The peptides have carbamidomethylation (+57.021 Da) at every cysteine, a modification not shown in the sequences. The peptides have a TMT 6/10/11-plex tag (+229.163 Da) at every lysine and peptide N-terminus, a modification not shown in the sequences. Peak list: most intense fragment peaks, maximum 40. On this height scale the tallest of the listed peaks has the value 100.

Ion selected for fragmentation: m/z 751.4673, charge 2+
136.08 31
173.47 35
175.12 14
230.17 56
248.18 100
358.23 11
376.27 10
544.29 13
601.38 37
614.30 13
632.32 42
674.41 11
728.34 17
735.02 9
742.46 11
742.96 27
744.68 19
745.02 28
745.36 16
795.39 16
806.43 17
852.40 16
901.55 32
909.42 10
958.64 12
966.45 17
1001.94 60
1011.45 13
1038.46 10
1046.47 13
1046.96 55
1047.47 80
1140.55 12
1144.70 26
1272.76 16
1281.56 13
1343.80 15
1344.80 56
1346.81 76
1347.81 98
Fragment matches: 376.27 y1 +K, 601.38 y3 +PQ, 958.64 y4 +K, 1144.70 y6 +GE, 358.23 b1 +Q, 544.29 b3 +GE, 901.55 b4 +K, 742.46 parent-H2O²⁺, 742.96 parent-NH3²⁺, 230.17 intact tag
Likeliest peptide: QGEKPQK, 95%
Modified residues: only the fixed ones; Chemical formula: C58[13C]12H119N14[15N]3O18; Calculated mass: 1500.9233 Da; Error: -2.1 ppm; Matched intensity: 20%; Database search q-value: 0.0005; Organism: Chaetomium thermophilum; Order not fixed by the main ion series: G2-E3, P5-Q6

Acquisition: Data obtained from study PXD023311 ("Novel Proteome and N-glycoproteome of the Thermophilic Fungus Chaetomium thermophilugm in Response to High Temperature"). The specimen is from Thermochaetoides thermophila. Proteins were cut into peptides with trypsin. Spectra were recorded on Q Exactive Plus using HCD fragmentation.